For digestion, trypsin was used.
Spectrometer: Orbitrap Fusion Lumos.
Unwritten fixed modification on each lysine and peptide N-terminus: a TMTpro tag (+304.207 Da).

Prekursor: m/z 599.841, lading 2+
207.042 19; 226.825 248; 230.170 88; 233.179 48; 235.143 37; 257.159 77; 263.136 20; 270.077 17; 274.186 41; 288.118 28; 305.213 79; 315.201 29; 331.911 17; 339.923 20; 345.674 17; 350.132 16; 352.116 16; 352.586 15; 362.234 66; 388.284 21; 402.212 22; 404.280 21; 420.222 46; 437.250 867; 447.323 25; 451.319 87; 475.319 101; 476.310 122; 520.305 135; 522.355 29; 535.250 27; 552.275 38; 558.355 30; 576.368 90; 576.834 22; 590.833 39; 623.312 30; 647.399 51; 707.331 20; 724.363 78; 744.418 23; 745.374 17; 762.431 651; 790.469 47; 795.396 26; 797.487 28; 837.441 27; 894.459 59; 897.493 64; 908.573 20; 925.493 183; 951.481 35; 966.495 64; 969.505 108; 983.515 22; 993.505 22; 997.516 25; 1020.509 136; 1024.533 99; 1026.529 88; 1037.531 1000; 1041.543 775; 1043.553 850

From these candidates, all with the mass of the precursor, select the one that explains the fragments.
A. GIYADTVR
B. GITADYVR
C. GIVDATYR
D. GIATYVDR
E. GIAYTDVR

Answer: B, GITADYVR.

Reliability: very high, 99%
Fragment matches: 437.250 = y3, 762.431 = b5, 925.493 = b6, 475.319 = b2, 576.368 = b3, 305.213 = cleaved tag, 724.363 = y6, 257.159 = y2-NH3, 362.234 = b1, 897.493 = a6, 647.399 = b4, 420.222 = y3-NH3, 274.186 = y2, 590.833 = precursor-H2O^2, 552.275 = y4, 623.312 = y5, 558.355 = b3-H2O, 288.118 = int(TAD), 837.441 = y7, 535.250 = y4-NH3, 447.323 = a2, 744.418 = b5-H2O, 707.331 = y6-NH3, 350.132 = int(ADY)